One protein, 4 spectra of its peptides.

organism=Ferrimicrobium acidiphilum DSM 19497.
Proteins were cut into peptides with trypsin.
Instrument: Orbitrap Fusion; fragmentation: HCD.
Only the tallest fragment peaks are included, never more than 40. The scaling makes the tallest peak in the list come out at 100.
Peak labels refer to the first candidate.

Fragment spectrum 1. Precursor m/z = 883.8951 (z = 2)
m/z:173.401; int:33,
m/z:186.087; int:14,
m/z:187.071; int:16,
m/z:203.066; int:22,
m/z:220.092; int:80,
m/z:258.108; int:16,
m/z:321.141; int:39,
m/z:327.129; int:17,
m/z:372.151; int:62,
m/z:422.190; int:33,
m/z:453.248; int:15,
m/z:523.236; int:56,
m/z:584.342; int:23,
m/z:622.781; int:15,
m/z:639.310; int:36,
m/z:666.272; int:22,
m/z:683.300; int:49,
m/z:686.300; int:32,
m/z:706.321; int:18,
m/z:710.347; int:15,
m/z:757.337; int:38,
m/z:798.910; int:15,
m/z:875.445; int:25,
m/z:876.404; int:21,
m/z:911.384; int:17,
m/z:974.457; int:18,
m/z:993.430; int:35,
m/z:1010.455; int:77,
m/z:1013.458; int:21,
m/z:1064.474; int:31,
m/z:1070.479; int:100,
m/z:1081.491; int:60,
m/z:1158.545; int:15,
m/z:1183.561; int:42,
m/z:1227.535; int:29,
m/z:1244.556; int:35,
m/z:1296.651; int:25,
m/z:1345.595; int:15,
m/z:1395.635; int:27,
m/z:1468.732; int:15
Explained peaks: 220.09 is y2 | 321.14 is y3 | 422.19 is y4 | 523.24 is y5 | 686.30 is y6 | 757.34 is y7 | 1183.56 is y11 | 1395.64 is y13 | 187.07 is b2 | 258.11 is b3 | 372.15 is b4 | 683.30 is b7 | 911.38 is b9 | 1010.46 is b10 | 1081.49 is b11 | 1244.56 is b12 | 1345.60 is b13 | 203.07 is y2-17 | 666.27 is b7-17 | 993.43 is b10-17 | 1064.47 is b11-17 | 1227.54 is b12-17 | 186.09 is int(AN) | 327.13 is int(NPD) | 639.31 is int(PDVNNV)
Plausible peptides:
#1 ADANPDVNNVAYTTTSN (confidence 0.99)

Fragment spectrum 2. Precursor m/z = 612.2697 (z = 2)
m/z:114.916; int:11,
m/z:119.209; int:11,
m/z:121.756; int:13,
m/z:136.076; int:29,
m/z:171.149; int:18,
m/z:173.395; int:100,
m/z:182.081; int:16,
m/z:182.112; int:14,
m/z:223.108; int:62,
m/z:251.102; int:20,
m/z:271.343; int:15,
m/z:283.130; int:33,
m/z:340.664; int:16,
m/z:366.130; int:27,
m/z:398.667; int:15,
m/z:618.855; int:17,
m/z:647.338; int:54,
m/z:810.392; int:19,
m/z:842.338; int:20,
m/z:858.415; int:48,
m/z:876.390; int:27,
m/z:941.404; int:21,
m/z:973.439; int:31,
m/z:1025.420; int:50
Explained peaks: 182.08 is y1 | 283.13 is y2 | 858.42 is y8 | 973.44 is y9 | 251.10 is b2 | 366.13 is b3 | 842.34 is b8 | 941.40 is b9 | 1025.42 is b10-17 | 223.11 is a2 | 136.08 is Y immonium
Plausible peptides:
#1 SYDPNGHAVTY (confidence 0.99)

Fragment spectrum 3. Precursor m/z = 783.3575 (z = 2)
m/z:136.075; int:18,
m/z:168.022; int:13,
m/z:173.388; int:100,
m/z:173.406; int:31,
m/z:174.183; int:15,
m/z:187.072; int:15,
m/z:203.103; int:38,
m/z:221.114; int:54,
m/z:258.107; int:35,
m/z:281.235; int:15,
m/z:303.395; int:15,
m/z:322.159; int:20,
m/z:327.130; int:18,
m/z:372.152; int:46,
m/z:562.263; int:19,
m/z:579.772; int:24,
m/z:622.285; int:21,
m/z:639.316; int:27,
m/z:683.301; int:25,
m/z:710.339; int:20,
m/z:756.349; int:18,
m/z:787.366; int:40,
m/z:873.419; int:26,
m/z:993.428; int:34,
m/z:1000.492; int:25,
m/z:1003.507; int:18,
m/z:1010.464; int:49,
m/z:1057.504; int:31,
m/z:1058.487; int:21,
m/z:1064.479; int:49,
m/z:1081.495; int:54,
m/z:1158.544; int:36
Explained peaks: 221.11 is y2 | 322.16 is y3 | 187.07 is b2 | 258.11 is b3 | 372.15 is b4 | 683.30 is b7 | 1010.46 is b10 | 1081.50 is b11 | 203.10 is y2-18 | 993.43 is b10-17 | 327.13 is int(NPD) | 136.08 is Y immonium
Plausible peptides:
#1 ADANPDVNNVAYTTT (confidence 0.99)

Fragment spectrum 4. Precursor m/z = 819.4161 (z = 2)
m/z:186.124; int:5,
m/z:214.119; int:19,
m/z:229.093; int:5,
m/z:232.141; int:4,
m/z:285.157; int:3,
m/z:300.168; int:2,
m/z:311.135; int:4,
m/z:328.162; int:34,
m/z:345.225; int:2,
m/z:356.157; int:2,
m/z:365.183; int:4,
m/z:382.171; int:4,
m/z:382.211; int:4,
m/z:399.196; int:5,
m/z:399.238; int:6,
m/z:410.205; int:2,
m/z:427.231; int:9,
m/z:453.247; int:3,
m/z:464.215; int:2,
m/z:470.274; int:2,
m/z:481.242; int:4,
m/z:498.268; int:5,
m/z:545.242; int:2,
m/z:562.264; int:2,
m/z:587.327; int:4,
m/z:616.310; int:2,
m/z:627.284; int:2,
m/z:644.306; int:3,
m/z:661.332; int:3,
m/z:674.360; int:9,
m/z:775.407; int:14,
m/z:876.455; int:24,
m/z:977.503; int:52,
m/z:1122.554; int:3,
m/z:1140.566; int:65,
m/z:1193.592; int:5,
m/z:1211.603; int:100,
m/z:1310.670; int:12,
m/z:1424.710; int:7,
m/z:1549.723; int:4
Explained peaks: 232.14 is y2 | 345.23 is y3 | 587.33 is y5 | 674.36 is y6 | 775.41 is y7 | 876.46 is y8 | 977.50 is y9 | 1140.57 is y10 | 1211.60 is y11 | 1310.67 is y12 | 1424.71 is y13 | 214.12 is b2 | 328.16 is b3 | 427.23 is b4 | 498.27 is b5 | 661.33 is b6 | 1122.55 is y10-18 | 1193.59 is y11-18 | 311.14 is b3-17 | 410.21 is b4-17 | 481.24 is b5-17 | 644.31 is b6-17 | 186.12 is a2 | 300.17 is a3 | 399.24 is a4 | 470.27 is a5 | 229.09 is int(NN) | 285.16 is int(NVA)
Plausible peptides:
#1 VNNVAYTTTSNQLGR (confidence 0.99)

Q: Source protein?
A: cytochrome-c oxidase (ctaC2, A0A0D8FR91).

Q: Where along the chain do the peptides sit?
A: ADANPDVNNVAYTTT (208-222), ADANPDVNNVAYTTTSN (208-224), VNNVAYTTTSNQLGR (214-228), SYDPNGHAVTY (295-305).

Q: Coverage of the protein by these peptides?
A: 32 of 305 residues (10%).